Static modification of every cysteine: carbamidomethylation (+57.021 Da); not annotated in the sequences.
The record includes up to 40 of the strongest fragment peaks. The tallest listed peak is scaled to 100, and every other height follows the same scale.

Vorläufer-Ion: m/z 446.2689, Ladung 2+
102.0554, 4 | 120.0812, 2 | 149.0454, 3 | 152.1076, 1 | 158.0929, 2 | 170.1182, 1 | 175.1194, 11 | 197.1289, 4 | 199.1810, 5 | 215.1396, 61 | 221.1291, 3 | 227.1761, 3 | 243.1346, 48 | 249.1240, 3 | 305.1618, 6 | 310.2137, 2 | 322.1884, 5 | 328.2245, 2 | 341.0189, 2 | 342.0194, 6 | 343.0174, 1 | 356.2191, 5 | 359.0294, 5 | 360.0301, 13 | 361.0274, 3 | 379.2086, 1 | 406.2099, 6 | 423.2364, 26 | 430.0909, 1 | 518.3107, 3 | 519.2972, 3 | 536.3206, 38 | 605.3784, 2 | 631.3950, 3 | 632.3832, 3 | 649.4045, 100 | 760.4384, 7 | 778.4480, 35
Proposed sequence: LELLTFR (prob. 0.99)
Calculated monoisotopic mass: 890.5226 Da
Precursor error: +0.8 ppm
Bond coverage: 6 of 6
Measured neutral mass: 890.523 Da
Order not fixed by the main ion series: none
Assignments: {"649.4045": "y5", "215.1396": "a2", "243.1346": "b2", "536.3206": "y4", "778.4480": "y6", "423.2364": "y3", "175.1194": "y1", "760.4384": "y6-H2O", "305.1618": "y2-NH3", "406.2099": "y3-NH3", "199.1810": "LL-CO internal", "322.1884": "y2", "356.2191": "b3", "102.0554": "Imm-E", "518.3107": "y4-H2O", "227.1761": "LL internal", "632.3832": "y5-NH3", "221.1291": "TF-CO internal", "249.1240": "TF internal", "631.3950": "y5-H2O", "519.2972": "y4-NH3", "120.0812": "Imm-F", "158.0929": "y1-NH3", "328.2245": "a3"}

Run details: Sample species: Vibrio cholerae O1 biovar El Tor str. N16961. The digestion used trypsin. Instrument | Orbitrap Fusion Lumos.